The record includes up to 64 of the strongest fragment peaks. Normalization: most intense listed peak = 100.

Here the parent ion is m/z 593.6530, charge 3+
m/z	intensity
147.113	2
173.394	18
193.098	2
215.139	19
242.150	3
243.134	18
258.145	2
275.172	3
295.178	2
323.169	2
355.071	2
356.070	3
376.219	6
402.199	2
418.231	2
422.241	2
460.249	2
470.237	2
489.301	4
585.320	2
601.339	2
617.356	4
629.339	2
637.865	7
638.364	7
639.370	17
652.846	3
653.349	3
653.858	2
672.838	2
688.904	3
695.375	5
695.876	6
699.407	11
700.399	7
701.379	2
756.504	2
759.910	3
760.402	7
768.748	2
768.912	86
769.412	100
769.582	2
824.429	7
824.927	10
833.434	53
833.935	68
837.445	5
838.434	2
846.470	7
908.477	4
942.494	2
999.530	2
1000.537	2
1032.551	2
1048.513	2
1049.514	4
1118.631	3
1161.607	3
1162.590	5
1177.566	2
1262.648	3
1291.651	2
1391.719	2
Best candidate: IQ[Deamidated]FDRPIAGYQLTQK
Certainty: almost certain, 99%
Other contenders: none found
Calculated monoisotopic mass: 1777.9363 Da
Error: +0.5 ppm
Explained intensity: 77%
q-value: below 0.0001
From protein: Acyl-CoA dehydrogenase (mmgC4, A0A0D8FS98)
Protein positions: 276-290
Observed mass: 1777.937 Da
Order not fixed by the main ion series: P6-I7
Matched peaks:
mz,ion
769.412,y13^2 isotope
768.912,y13^2
833.935,y14^2 isotope
833.434,y14^2
215.139,a2
243.134,b2
824.927,y14-NH3^2
824.429,y14-H2O^2
638.364,y11^2 isotope
760.402,y13-NH3^2
637.865,y11^2
695.876,y12^2 isotope
376.219,y3
837.445,y7
1162.590,b10
695.375,y12^2
489.301,y4
617.356,y5
908.477,y8
275.172,y2
1118.631,y10
242.150,int QL
759.910,y13-H2O^2
1000.537,b9 isotope
258.145,y2-NH3
147.113,y1
999.530,b9
942.494,b8

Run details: This sample is of Ferrimicrobium acidiphilum DSM 19497 origin. Sample details: run type: fraction series; strain: DSM 19497; material: cells; fraction: basic reverse phase fraction 11. The digestion used trypsin. Instrument and fragmentation method: Orbitrap Fusion, HCD.